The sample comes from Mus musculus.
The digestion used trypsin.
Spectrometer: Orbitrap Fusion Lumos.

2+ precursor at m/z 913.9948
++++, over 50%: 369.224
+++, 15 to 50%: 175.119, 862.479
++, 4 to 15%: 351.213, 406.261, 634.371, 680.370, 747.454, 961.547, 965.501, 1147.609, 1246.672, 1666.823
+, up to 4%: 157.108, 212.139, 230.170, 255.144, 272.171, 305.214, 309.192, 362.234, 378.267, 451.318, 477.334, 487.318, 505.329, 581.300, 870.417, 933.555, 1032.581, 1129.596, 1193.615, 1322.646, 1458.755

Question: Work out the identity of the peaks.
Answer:
mz,ion
157.108,y(1)-H2O
175.119,y(1)
255.144,y(2)-NH3
272.171,y(2)
305.214,whole tag
351.213,y(3)-H2O
369.224,y(3)
378.267,a(1)
406.261,b(1)
477.334,a(2)
487.318,b(2)-H2O
505.329,b(2)
581.300,y(5)
634.371,b(3)
680.370,y(6)
747.454,b(4)
862.479,b(5)
933.555,a(6)
961.547,b(6)
965.501,y(9)
1032.581,b(7)
1129.596,b(8)-H2O
1147.609,b(8)
1193.615,y(11)
1246.672,b(9)
1322.646,y(12)
1458.755,b(11)

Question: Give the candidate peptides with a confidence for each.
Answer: (+304.21)-TVELDVADVPDPPR, very strong

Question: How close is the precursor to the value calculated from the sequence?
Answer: Expected m/z 913.9946; deviation +0.2 ppm.

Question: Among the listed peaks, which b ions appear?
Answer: b1, b2, b3, b4, b5, b6, b7, b8, b9 and b11.

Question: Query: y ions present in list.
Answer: y1, y2, y3, y5, y6, y9, y11 and y12.

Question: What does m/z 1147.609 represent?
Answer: Assignment for m/z 1147.609: b(8), i.e. the first 8 residues (TVELDVAD), charge 1+.